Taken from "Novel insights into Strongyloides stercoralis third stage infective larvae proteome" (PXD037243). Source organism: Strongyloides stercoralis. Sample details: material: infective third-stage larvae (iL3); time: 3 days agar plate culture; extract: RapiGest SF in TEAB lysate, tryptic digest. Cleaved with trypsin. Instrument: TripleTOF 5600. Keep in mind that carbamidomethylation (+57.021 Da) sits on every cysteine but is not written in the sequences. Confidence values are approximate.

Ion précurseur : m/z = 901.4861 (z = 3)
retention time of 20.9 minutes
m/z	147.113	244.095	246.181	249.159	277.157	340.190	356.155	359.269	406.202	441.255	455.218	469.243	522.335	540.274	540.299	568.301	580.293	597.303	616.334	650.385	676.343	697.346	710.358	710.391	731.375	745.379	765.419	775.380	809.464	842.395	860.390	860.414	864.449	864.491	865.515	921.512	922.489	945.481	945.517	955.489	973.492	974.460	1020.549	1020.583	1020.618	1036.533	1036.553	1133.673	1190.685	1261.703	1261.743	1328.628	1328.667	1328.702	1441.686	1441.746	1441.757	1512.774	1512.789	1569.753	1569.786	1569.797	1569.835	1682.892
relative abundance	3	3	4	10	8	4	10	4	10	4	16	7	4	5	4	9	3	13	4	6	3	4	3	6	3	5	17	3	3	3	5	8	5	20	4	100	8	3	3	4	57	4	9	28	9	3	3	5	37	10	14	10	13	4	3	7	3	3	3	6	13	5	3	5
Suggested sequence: YIEPIEDIPSGNIAGLVGVDQYLVK, probability 99%
PTMs: none | Theoretical neutral mass: 2701.4214 Da | Precursor mass error: +5.6 ppm | Bonds covered: 19 of 24 | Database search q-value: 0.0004 | Protein match: Tr-type G domain-containing protein (A0A0K0EMH4) | Residues: 452-476 | Taxon: Strongyloides stercoralis | Precursor neutral mass: 2701.436 Da | Residues whose order the peaks leave open: Y1-I2, P4-I5, P9-N12
Matched peaks:
921.512 → y8
973.492 → b8
1190.685 → y11
1020.583 → y9
864.491 → y7
765.419 → y6
455.218 → int. PIED
1569.786 → b15
1328.628 → b12
406.202 → b3
249.159 → a2
1261.703 → y12
568.301 → int. PIEDI
277.157 → b2
860.414 → b7
469.243 → int. PSGNI
1441.746 → b13
650.385 → y5
1682.892 → b16
745.379 → b6
1133.673 → y10
246.181 → y2
340.190 → int. IEP
522.335 → y4
359.269 → y3
616.334 → b5
955.489 → b8-H2O
244.095 → int. DQ
842.395 → b7-H2O
147.113 → y1
1512.774 → b14